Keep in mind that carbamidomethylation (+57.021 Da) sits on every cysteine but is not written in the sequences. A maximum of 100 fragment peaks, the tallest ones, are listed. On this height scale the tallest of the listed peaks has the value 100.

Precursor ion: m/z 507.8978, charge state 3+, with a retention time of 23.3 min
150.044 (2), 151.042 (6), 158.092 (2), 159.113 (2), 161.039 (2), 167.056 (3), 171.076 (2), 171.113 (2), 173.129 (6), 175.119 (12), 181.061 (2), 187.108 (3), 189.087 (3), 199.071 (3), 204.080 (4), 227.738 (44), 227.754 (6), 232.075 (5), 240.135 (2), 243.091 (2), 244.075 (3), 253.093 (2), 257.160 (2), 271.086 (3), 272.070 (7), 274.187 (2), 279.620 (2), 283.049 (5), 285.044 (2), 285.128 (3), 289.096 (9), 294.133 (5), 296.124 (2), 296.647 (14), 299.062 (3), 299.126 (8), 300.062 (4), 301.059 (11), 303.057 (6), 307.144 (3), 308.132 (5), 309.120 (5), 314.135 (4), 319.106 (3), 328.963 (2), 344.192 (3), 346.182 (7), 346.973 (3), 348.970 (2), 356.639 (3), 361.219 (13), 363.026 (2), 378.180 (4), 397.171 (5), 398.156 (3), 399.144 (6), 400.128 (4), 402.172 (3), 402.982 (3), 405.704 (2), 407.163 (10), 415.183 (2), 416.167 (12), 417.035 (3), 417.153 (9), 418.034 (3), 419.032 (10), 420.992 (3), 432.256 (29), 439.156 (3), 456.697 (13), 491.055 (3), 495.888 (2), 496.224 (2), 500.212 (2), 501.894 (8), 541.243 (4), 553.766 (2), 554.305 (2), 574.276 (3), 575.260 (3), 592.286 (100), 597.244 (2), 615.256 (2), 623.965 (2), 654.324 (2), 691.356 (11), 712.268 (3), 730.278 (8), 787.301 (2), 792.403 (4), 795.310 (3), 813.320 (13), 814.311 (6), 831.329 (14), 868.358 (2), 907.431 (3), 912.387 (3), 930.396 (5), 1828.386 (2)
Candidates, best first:
#1 QCQPTDTVCASVR (very strong, 99%)
PTMs: only the fixed ones | Chemical formula: C59H100N20O23S2 | Theoretical neutral mass: 1520.6712 Da | Precursor mass error: +0.3 ppm | Intensity explained: 56% | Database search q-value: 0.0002 | Neutral mass: 1520.672 Da | Residues the ladder does not order: Q1-C2, P4-T5
What each peak is: y1-17 (158.092) | SV-28 internal (159.113) | y1 (175.119) | SV internal (187.108) | CA-28 internal (204.080) | CA internal (232.075) | y2-17 (257.160) | b2-18 (271.086) | b2-17 (272.070) | y2 (274.187) | b2 (289.096) | PTD-18 internal (296.124) | y5^2 (296.647) | PTD internal (314.135) | CAS internal (319.106) | y3-17 (344.192) | y6^2 (346.182) | y3 (361.219) | b3-18 (399.144) | b3-17 (400.128) | PTDT internal (415.183) | b3 (417.153) | y4 (432.256) | y9-17^2 (496.224) | prec-18^3 (501.894) | y5-18 (574.276) | y5-17 (575.260) | y5 (592.286) | b5-18 (597.244) | b5 (615.256) | y6 (691.356) | b6-18 (712.268) | b6 (730.278) | y7 (792.403) | b7-18 (813.320) | b7-17 (814.311) | b7 (831.329) | y8 (907.431) | b8-18 (912.387) | b8 (930.396)

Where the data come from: Protease: trypsin. Peptide fragmentation: HCD.